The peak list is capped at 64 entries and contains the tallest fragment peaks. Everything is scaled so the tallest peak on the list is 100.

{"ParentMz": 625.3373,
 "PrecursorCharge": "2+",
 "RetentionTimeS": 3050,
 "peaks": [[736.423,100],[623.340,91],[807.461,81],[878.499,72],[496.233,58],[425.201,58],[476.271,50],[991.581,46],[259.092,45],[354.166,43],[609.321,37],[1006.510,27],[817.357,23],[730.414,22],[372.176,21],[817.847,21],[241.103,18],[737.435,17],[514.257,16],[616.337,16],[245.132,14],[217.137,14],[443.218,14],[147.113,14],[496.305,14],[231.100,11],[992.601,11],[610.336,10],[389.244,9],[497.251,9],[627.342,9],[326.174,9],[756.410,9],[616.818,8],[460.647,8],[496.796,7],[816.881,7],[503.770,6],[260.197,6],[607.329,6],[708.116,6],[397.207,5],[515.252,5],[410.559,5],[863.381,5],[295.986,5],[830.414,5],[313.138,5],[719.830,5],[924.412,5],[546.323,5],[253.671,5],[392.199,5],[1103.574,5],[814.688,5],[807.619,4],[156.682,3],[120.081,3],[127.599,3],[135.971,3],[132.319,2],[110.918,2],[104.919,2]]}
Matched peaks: 147.11 y1 +K, 260.20 y2 +L, 389.24 y3 +E, 476.27 y4 +S, 623.34 y5 +F, 736.42 y6 +L, 807.46 y7 +A, 878.50 y8 +A, 991.58 y9 +L, 259.09 b2 +EE, 372.18 b3 +L, 443.22 b4 +A, 514.26 b5 +A, 627.34 b6 +L, 1103.57 b10, 354.17 b3-H2O, 425.20 b4-H2O, 496.23 b5-H2O, 609.32 b6-H2O, 231.10 a2, 616.34 p-H2O++, 616.82 p-NH3++, 120.08 imm. F
Ranking:
- EELAALFSELK (0.99)
Explained intensity: 70%
Bond coverage: 9 of 10
Stretches of unproven order: none

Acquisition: Sample details: run type: standard. Frag. method: HCD. The sample consists of synthetic peptides.